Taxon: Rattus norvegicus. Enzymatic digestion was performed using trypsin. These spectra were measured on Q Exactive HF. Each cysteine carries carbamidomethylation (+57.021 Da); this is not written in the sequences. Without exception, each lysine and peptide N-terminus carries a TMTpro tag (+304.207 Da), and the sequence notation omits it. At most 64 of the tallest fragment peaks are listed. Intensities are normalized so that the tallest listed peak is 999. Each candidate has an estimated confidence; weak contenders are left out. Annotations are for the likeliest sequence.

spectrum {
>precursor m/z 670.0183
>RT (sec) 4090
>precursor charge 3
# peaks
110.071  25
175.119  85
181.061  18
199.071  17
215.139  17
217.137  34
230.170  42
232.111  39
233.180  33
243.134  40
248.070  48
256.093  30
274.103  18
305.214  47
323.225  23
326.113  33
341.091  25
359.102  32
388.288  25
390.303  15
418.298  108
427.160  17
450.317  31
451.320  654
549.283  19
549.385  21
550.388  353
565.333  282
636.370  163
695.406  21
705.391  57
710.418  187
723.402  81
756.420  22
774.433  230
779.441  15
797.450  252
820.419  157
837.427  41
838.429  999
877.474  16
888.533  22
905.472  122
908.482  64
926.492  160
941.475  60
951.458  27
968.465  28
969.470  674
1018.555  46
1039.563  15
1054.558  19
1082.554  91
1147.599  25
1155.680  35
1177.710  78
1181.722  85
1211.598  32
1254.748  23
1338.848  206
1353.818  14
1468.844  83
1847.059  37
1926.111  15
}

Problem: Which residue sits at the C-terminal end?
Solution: Lysine, written K.

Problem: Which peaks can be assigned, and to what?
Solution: {"y1": 451.320, "y2": 550.388, "y3": 710.418, "y4": 797.450, "y5": 926.492, "b1": 418.298, "b2": 565.333, "b3": 636.370, "b4": 723.402, "b5": 838.429, "b6": 969.470, "b7": 1082.554, "b8": 1211.598, "y4-18": 779.441, "y5-18": 908.482, "b4-18": 705.391, "b5-64": 774.433, "b5-18": 820.419, "b6-64": 905.472, "b6-18": 951.458, "b7-64": 1018.555, "b8-64": 1147.599, "a1": 390.303, "a4": 695.406, "a6": 941.475, "a7": 1054.558, "IE-28 internal": 215.139, "IE internal": 243.134, "SC internal": 248.070, "ASD-18 internal": 256.093, "ASD internal": 274.103, "intact tag": 305.214}

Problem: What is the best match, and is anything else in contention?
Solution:
- LM[Oxidation]ASDMIESCVK, 99%

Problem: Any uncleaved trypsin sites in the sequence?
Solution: No missed sites.

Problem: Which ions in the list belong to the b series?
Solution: b1, b2, b3, b4, b5, b6, b7 and b8.

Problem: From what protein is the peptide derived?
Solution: Calcium-dependent secretion activator 1 (Cadps, Q62717), residues 1034 to 1045.